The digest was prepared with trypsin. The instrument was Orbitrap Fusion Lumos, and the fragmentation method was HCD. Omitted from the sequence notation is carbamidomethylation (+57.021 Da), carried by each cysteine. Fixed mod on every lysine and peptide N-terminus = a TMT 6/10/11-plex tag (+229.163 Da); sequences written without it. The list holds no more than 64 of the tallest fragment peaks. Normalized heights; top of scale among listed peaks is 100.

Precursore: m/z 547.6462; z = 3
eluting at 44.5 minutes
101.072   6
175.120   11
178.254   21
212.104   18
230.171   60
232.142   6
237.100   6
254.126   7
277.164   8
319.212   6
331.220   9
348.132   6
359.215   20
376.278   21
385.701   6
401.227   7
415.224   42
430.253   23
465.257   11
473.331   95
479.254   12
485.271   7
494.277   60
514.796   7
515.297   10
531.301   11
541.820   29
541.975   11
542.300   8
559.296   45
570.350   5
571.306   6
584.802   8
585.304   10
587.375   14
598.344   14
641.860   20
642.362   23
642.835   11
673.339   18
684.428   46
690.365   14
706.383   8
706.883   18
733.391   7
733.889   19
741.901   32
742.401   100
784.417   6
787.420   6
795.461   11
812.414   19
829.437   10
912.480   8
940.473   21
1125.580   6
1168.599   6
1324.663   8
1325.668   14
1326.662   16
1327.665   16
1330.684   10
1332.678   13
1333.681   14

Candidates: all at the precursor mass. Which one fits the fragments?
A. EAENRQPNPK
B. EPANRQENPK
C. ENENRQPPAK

Result: A, EAENRQPNPK. Matches among the b and y ions: 15 for A, 7 for B and 3 for C.

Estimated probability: 99%
Interpreted peaks: y(1) at 376.278; y(2) at 473.331; y(3) at 587.375; y(4) at 684.428; y(7)++ at 541.820; y(9)++ at 641.860; b(1) at 359.215; b(2) at 430.253; b(3) at 559.296; b(4) at 673.339; b(5) at 829.437; b(5)++ at 415.224; b(6)++ at 479.254; b(8) at 1168.599; b(8)++ at 584.802; y(3)-NH3 at 570.350; y(5)-NH3 at 795.461; b(5)-NH3 at 812.414; b(6)-NH3 at 940.473; a(1) at 331.220; a(3) at 531.301; p-NH3+++ at 541.975; int(PN) at 212.104; immonium Q at 101.072; whole tag at 230.171; b(8)++ M+1 at 585.304; y(9)++ M+1 at 642.362